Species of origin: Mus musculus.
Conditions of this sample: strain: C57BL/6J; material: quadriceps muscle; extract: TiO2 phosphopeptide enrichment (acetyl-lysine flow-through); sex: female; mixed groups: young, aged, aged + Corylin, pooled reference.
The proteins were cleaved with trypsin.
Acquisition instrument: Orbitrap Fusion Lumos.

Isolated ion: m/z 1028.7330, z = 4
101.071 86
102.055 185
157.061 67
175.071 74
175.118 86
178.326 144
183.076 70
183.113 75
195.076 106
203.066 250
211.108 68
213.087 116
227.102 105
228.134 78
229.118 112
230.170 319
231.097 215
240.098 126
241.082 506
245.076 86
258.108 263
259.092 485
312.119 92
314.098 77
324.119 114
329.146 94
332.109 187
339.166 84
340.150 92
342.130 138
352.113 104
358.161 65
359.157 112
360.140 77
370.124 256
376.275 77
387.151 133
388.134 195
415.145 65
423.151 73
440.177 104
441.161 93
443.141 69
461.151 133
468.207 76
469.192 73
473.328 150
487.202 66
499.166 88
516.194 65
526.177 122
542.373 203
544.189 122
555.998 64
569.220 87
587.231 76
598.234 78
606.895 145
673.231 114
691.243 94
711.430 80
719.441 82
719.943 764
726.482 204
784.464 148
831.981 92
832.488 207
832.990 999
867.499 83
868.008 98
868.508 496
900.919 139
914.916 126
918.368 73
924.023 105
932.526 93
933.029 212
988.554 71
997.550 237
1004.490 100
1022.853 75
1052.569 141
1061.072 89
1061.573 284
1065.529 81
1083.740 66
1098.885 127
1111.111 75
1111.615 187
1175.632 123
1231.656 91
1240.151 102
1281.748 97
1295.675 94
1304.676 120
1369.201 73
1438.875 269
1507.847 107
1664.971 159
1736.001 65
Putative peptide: SDEETEQVEEEAQEEEVQEEAPEPEEK(+229.16)PRPK(+229.16) [99%]
Molecular formula: C166[13C]8H273N41[15N]2O71
Calculated mass: 4110.9283 Da
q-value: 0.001
Taxon: Mus musculus
Neutral mass: 4110.903 Da
Order not fixed by the main ion series: S1-D2, T5-E6, Q7-V8, E9-Q13, P24-E25, P28-R29
Assignments:
mz,ion
376.275,y1
473.328,y2
726.482,y4
1083.740,y5
542.373,y5(2+)
606.895,y6(2+)
1438.875,y8
719.943,y8(2+)
784.464,y9(2+)
1664.971,y10
832.990,y10(2+)
1736.001,y11
868.508,y11(2+)
933.029,y12(2+)
997.550,y13(2+)
1061.573,y14(2+)
1111.111,y15(2+)
1175.632,y16(2+)
1240.151,y17(2+)
1304.676,y18(2+)
1065.529,y23(3+)
203.066,b2
332.109,b3
461.151,b4
691.243,b6
918.368,b8
711.430,y8-NH3(2+)
924.023,y12-H2O(2+)
988.554,y13-H2O(2+)
1052.569,y14-H2O(2+)
1295.675,y18-H2O(2+)
314.098,b3-H2O
443.141,b4-H2O
544.189,b5-H2O
673.231,b6-H2O
175.071,a2
211.108,int(VE-H2O)
213.087,int(ET-H2O)
227.102,int(PE)
228.134,int(QV)
229.118,int(VE)
231.097,int(ET)
240.098,int(EQ-H2O)
241.082,int(EE-H2O)
245.076,int(DE)
258.108,int(EQ)
259.092,int(EE)
329.146,int(EAQ)
340.150,int(VEE-H2O)
342.130,int(EET-H2O)
358.161,int(VEE)
359.157,int(TEQ)
360.140,int(EET)
370.124,int(EEE-H2O)
387.151,int(QEE)
388.134,int(EEE)
487.202,int(VEEE)
516.194,int(QEEE)
101.071,imm. Q
102.055,imm. E
230.170,whole tag
1111.615,y15(2+) M+1